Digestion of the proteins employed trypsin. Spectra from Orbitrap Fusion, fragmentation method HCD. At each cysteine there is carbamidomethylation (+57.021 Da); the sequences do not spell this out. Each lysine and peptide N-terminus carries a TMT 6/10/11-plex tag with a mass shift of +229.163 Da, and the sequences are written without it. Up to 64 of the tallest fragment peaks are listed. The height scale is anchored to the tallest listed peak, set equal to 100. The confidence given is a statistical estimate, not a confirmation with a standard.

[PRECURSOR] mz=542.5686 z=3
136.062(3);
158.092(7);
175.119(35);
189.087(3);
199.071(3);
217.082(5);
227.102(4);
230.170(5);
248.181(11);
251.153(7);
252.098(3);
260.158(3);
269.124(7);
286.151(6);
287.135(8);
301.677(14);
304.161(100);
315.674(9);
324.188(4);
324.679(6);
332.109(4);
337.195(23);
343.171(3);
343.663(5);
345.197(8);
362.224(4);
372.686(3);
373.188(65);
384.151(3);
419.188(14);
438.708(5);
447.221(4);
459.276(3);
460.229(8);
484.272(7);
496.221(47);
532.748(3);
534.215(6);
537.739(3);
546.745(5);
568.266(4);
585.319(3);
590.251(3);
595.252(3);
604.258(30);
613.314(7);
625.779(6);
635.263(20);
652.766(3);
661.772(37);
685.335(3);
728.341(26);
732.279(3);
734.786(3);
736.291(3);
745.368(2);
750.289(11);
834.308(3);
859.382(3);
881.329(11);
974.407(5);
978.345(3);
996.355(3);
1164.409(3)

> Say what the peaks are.
175.12 is y(1), 304.16 is y(2), 419.19 is y(3), 534.22 is y(4), 635.26 is y(5), 750.29 is y(6), 881.33 is y(7), 996.36 is y(8), 345.20 is b(1), 251.15 is b(2) 2+, 315.67 is b(3) 2+, 745.37 is b(4), 373.19 is b(4) 2+, 438.71 is b(5) 2+, 496.22 is b(6) 2+, 546.75 is b(7) 2+, 604.26 is b(8) 2+, 661.77 is b(9) 2+, 158.09 is y(1)-NH3, 286.15 is y(2)-H2O, 287.14 is y(2)-NH3, 732.28 is y(6)-H2O, 978.35 is y(8)-H2O, 484.27 is b(2)-NH3, 613.31 is b(3)-NH3, 728.34 is b(4)-NH3, 859.38 is b(5)-NH3, 974.41 is b(6)-NH3, 537.74 is b(7)-H2O 2+, 595.25 is b(8)-H2O 2+, 652.77 is b(9)-H2O 2+, 189.09 is DT-CO internal, 199.07 is DT-H2O internal, 217.08 is DT internal, 332.11 is DTD internal, 230.17 is tag ion

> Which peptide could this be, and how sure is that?
DREDMDTDDER
Est. probability: 99%

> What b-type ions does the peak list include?
b1, b2, b3, b4, b5, b6, b7, b8 and b9.

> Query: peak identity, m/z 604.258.
That peak, m/z 604.258, is b(8) 2+: the first 8 residues (DREDMDTD), charge 2+.

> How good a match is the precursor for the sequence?
Computed m/z 542.5685, giving +0.1 ppm error.

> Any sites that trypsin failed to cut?
The sequence shows 1: after R2.